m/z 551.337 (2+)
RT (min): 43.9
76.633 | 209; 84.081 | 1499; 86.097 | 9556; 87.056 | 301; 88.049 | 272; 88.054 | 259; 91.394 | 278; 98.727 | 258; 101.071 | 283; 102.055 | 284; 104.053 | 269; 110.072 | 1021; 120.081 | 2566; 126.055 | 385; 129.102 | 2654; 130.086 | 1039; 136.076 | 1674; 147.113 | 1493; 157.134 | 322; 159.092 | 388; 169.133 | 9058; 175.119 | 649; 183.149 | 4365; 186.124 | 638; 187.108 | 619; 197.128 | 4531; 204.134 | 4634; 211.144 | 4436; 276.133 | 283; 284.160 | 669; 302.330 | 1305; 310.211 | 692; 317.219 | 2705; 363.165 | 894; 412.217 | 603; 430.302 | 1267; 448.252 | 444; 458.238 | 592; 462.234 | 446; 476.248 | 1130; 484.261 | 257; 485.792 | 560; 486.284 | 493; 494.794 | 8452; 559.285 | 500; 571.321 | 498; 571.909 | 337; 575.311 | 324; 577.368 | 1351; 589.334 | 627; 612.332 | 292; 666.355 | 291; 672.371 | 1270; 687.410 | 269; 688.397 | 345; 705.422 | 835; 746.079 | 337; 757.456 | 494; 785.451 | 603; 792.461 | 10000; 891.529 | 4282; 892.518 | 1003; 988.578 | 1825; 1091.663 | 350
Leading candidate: LPVSQFLLGK
Confidence: confident
Competing matches: nothing close
Modifications: none; Formula: C53H88N12O13; Monoisotopic mass: 1100.6594 Da; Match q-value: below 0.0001; Neutral mass: 1100.659 Da; Residues the ladder does not order: none
Fragment assignments:
mz,ion
792.461,y7
86.097,immonium L/I
169.133,PV-CO internal
494.794,y9++
204.134,y2
197.128,PV internal
211.144,b2
183.149,a2
891.529,y8
317.219,y3
129.102,y1-H2O
120.081,immonium F
988.578,y9
84.081,immonium K-NH3
147.113,y1
577.368,y5
672.371,b6
430.302,y4
476.248,SQFL internal
130.086,y1-NH3
363.165,SQF internal
705.422,y6
310.211,b3
284.160,PVS internal
186.124,y2-H2O
187.108,y2-NH3
785.451,b7
412.217,PVSQ internal
485.792,y9-H2O++
559.285,PVSQF internal
757.456,a7
486.284,y9-NH3++
462.234,VSQF internal
688.397,y6-NH3
101.071,immonium Q
276.133,QF internal

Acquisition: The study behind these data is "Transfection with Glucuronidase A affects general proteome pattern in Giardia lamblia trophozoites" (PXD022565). Sample species: Giardia duodenalis assemblage B. Recorded for this sample: strain: WBC6; material: trophozoites; genotype: wild type (untransfected); medium: modified TYI-S-33. Proteolysis was carried out with trypsin. Instrument: Q Exactive HF (fragmentation by HCD).